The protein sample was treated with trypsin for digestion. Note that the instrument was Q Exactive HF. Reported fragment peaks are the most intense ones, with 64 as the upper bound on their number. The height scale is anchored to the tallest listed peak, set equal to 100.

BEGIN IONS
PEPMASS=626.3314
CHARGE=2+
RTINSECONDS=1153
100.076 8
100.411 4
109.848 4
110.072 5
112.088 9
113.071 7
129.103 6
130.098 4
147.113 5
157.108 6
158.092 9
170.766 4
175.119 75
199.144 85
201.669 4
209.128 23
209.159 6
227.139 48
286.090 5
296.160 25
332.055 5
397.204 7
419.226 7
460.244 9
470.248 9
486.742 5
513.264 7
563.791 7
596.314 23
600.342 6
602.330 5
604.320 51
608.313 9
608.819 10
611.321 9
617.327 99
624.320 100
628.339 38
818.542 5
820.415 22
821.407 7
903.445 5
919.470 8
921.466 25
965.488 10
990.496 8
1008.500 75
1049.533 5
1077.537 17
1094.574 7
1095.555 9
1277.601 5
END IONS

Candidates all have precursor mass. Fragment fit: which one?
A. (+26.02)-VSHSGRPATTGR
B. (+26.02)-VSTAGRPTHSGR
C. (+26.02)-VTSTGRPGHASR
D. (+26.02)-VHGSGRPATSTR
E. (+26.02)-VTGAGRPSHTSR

Choice C, (+26.02)-VTSTGRPGHASR. How many b and y ions does each candidate match? 6 for A, 3 for B, 12 for C, 3 for D and 6 for E.

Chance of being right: 85%
Peak identities:
- y1, 175.119
- y4, 470.248
- y6, 624.320
- y8++, 419.226
- y10++, 513.264
- y11++, 563.791
- b2, 227.139
- b6, 628.339
- b9, 919.470
- b9++, 460.244
- b10, 990.496
- b11, 1077.537
- y1-H2O, 157.108
- y1-NH3, 158.092
- y8-NH3, 820.415
- y9-NH3, 921.466
- y10-NH3, 1008.500
- b2-H2O, 209.128
- b3-H2O, 296.160
- b4-H2O, 397.204
- b6-NH3, 611.321
- a2, 199.144
- a6, 600.342
- parent-H2O++, 617.327
- Imm-H, 110.072
- Imm-R-NH3, 112.088